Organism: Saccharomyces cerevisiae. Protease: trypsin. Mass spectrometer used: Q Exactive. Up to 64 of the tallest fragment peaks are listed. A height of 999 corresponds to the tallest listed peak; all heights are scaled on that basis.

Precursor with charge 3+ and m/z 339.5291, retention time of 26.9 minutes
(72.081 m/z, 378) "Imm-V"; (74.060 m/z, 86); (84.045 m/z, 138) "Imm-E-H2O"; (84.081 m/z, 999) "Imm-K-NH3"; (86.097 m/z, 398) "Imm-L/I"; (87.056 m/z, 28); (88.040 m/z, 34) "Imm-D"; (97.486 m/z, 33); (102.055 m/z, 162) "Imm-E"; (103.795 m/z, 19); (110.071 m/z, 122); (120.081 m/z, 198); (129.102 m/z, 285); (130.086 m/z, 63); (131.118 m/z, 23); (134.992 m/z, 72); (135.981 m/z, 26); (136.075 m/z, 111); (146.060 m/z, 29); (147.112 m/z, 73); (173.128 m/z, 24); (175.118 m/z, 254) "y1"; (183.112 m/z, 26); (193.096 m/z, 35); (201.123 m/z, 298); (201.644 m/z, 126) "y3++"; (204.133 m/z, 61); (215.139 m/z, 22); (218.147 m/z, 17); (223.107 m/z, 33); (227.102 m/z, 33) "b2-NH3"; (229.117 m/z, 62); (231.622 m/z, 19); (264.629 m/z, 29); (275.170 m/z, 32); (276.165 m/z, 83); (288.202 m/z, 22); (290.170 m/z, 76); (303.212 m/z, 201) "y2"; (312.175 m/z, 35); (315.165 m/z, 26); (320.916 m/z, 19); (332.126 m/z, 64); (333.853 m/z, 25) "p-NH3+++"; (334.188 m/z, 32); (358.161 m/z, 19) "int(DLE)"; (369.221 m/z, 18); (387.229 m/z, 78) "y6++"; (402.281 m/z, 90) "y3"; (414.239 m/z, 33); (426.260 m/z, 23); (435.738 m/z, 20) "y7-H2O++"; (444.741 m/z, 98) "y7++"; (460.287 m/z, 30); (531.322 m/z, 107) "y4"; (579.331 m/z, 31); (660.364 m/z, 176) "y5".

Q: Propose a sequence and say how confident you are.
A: {"KDLEEVKR": "very high, 99%"}

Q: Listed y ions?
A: y1, y2, y3, y4, y5, y6 and y7.

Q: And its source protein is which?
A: Signal recognition particle subunit SEC65 (SEC65, P29478), residues 90 to 97.

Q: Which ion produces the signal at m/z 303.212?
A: m/z 303.212 = y2; the last 2 residues (KR), charge 1+.